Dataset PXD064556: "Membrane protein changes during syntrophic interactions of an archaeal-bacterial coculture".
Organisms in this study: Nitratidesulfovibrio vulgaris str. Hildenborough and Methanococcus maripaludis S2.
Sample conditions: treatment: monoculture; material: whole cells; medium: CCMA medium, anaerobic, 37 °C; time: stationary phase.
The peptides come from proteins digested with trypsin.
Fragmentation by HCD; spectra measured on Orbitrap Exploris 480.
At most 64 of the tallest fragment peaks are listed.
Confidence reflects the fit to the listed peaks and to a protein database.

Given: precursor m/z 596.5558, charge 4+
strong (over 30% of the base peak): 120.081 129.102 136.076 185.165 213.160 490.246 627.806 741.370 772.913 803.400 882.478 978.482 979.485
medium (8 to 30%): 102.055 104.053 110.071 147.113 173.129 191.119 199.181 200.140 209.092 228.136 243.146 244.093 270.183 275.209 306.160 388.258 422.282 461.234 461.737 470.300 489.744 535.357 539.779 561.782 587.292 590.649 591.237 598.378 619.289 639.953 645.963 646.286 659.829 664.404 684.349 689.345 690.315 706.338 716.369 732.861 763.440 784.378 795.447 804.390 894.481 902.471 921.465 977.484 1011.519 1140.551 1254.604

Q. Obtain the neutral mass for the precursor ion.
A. The neutral mass is 2382.194 Da, from (m/z − 1.00728) × 4.

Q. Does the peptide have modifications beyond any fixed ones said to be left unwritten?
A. No.

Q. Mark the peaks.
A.
  147.113 y1 +K
  275.209 y2 +K
  422.282 y3 +F
  535.357 y4 +L
  664.404 y5 +E
  795.447 y6 +M
  882.478 y7 +S
  1011.519 y8 +E
  1254.604 y10 +NE
  627.806 y10(2+)
  684.349 y11(2+) +L
  741.370 y12(2+) +N
  213.160 b2 +LV
  470.300 b4 +KE
  803.400 b7 +MSD
  902.471 b8 +V
  129.102 y1-H2O
  561.782 y9-H2O(2+)
  619.289 y10-NH3(2+)
  732.861 y12-NH3(2+)
  185.165 a2
  102.055 imm E
  104.053 imm M
  120.081 imm F

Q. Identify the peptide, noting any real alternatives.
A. LVKEMSDVNLNEESMELFKK [secure]